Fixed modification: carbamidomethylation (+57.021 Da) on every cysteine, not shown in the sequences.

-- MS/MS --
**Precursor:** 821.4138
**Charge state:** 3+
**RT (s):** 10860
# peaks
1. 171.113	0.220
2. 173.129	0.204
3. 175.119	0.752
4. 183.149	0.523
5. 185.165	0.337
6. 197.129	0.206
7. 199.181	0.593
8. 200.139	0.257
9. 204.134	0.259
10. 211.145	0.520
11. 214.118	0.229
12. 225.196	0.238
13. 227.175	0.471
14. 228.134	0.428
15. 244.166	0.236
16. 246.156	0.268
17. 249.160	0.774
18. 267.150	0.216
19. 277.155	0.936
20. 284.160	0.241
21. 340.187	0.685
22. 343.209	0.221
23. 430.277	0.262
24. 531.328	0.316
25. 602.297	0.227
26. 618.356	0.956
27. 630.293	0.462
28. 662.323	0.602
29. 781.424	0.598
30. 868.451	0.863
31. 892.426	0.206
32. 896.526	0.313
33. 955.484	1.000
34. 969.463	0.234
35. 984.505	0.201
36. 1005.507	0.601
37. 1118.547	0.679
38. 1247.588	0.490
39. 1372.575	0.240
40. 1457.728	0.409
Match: YIVPTCTGLPLEYSSYSTALAR
How sure: 99%
Mods: only the fixed ones | Calculated mass: 2461.2199 Da | Mass error: -0.1 ppm | Matched intensity: 67% | Bond coverage: 13 of 21 | Protein match: Uncharacterized protein (VIT2, H0Z847) | Location: 791-812 | Taxon: Taeniopygia guttata | Precursor neutral mass: 2461.220 Da
Assignments:
  175.119 y1 +R
  246.156 y2 +A
  430.277 y4 +AL
  531.328 y5 +T
  618.356 y6 +S
  781.424 y7 +Y
  868.451 y8 +S
  955.484 y9 +S
  1118.547 y10 +Y
  1247.588 y11 +E
  1457.728 y13 +PL
  277.155 b2 +YI
  892.426 b8
  1005.507 b9 +L
  249.160 a2
  171.113 internal GL
  183.149 internal LP-CO
  197.129 internal VP
  211.145 internal LP
  340.187 internal PLE
  630.293 internal PTCTGL

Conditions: The sample originates from Taeniopygia guttata. Experimental condition: run type: fraction series; extract: RIPA buffer protein extract, SDS-PAGE in-gel tryptic digest. Digestion protease: trypsin. Instrument = Q Exactive; fragmentation = HCD.